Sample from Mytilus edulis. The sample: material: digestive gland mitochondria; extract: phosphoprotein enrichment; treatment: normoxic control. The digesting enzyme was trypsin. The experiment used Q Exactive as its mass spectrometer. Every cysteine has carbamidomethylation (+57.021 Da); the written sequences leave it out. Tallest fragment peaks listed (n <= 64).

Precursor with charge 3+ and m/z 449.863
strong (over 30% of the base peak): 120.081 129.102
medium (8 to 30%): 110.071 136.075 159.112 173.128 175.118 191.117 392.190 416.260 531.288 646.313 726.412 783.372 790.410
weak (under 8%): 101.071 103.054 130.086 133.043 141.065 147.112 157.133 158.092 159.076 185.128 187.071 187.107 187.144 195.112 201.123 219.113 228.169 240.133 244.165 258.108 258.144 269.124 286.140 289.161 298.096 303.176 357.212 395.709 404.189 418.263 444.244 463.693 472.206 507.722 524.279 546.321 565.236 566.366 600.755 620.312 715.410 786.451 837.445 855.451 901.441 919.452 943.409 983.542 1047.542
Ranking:
1) FADACHDDIQR (high, 99%)
Modified residues: only the fixed ones
Matched intensity: 53%
Bond coverage: 10 of 10
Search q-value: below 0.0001
Taxon: Mytilus edulis
Measured neutral mass: 1346.567 Da
Fragment ions:
101.071 → imm. Q
110.071 → imm. H
120.081 → imm. F
133.043 → imm. C(cam)
158.092 → y1-NH3
159.076 → int(AD-CO)
175.118 → y1
187.071 → int(AD)
191.117 → a2
219.113 → b2
258.108 → int(ADA)
298.096 → int(CH)
303.176 → y2
392.190 → y6 2+
416.260 → y3
463.693 → y7-NH3 2+
472.206 → y7 2+
507.722 → y8 2+
531.288 → y4
565.236 → y9 2+
600.755 → y10 2+
646.313 → y5
783.372 → y6
943.409 → y7
Looks chimeric with: ISVKEPM[Oxidation]QTGIK, 3+, precursor 449.58. Ions: y1 147.112, b2 201.123, y4 418.263, y5 546.321, y7 790.410, y8 919.452, y9 1047.542